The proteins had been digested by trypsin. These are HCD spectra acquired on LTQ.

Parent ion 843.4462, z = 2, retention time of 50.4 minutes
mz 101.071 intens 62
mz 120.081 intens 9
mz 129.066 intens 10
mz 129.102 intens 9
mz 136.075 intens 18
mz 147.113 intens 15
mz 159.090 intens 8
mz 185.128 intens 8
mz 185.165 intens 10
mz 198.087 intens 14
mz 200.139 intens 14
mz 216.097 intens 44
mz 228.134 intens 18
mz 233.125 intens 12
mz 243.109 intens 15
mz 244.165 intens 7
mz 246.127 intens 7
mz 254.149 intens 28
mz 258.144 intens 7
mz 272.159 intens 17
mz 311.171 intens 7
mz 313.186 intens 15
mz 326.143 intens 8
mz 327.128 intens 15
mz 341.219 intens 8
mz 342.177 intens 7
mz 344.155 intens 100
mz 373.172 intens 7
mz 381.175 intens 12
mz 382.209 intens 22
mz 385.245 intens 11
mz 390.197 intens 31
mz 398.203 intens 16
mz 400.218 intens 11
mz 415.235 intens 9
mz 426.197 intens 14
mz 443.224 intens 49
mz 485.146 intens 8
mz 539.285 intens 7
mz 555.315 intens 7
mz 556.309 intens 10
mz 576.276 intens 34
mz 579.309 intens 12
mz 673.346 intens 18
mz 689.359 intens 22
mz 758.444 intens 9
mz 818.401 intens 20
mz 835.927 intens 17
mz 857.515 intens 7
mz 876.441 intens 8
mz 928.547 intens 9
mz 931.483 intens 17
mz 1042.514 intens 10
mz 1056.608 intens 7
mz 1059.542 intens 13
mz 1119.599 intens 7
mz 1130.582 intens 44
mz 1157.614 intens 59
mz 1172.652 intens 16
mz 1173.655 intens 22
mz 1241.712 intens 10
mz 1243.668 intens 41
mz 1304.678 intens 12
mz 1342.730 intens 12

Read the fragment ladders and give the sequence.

With m/z 843.4462 and charge 2+, the precursor has a neutral mass of 1684.878 Da.

y series, read from the C-terminus, beginning at water plus a proton (19.018):
y1 147.113: +128.095 = K
y3 390.197: +243.084 = a mass that would fit D + Q, or E + N, or G + W
y4 576.276: +186.079 = W
y5 689.359: +113.083 = L/I
y6 818.401: +129.042 = E
y7 931.483: +113.082 = L/I
y8 1059.542: +128.059 = Q
y9 1130.582: +71.040 = A
y10 1243.668: +113.086 = L/I
y11 1342.730: +99.062 = V
Gap between the last y ion and the whole peptide (MH+): 343.16 = an unresolved gap

Beginning at a proton (1.007), read the b ions from the N-terminus:
b2 216.097: +215.090 = a mass that would fit N + T, or Q + S
b3 344.155: +128.058 = Q
b4 443.224: +99.069 = V
b5 556.309: +113.085 = L/I

The steps fix [215.090 Da]QVLAQLELW[243.084 Da]K, where a mass stands for residues that they leave open. L is written for L/I.

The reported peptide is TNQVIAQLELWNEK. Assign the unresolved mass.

215.090: TN, 215.091 by calculation
243.084: NE, 243.086 by calculation
Whole peptide: calculated 1684.878 Da, measured 1684.878.

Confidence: 99%
Peaks accounted for:
mz,ion
147.113,y1
390.197,y3
576.276,y4
689.359,y5
818.401,y6
931.483,y7
1059.542,y8
1130.582,y9
1243.668,y10
1342.730,y11
216.097,b2
344.155,b3
443.224,b4
556.309,b5
129.102,y1-H2O
258.144,y2-H2O
373.172,y3-NH3
1042.514,y8-NH3
198.087,b2-H2O
326.143,b3-H2O
327.128,b3-NH3
426.197,b4-NH3
539.285,b5-NH3
185.128,IA internal
200.139,QV-CO internal
228.134,QV internal
243.109,NQ internal
313.186,IAQ internal
341.219,QVI internal
342.177,NQV internal
101.071,imm. Q
159.090,imm. W